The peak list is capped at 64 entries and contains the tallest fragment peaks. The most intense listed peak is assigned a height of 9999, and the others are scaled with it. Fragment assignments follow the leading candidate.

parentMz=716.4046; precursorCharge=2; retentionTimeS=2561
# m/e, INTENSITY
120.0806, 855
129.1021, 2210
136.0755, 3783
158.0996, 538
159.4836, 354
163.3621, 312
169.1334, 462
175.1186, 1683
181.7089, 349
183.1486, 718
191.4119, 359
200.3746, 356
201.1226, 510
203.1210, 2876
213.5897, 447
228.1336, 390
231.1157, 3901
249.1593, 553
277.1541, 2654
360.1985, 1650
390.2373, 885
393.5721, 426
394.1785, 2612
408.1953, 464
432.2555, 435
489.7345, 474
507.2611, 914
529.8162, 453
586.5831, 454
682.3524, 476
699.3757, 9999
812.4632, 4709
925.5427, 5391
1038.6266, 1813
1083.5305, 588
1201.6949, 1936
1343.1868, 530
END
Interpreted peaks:
- 699.3757: y7
- 925.5427: y9
- 812.4632: y8
- 231.1157: b2
- 136.0755: Imm-Y
- 203.1210: a2
- 277.1541: int(YL)
- 394.1785: b3
- 1201.6949: y11
- 1038.6266: y10
- 175.1186: y1
- 360.1985: y4
- 507.2611: b4
- 390.2373: int(YLL)
- 249.1593: int(YL-CO)
- 682.3524: y7-NH3
Candidate: MVYLLLPLEGAGR (prob. 0.99)
Precursor error: -0.6 ppm; Bonds covered: 7 of 12; Measured neutral mass: 1430.795 Da

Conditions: Digestion: trypsin. These spectra were measured on Orbitrap Fusion.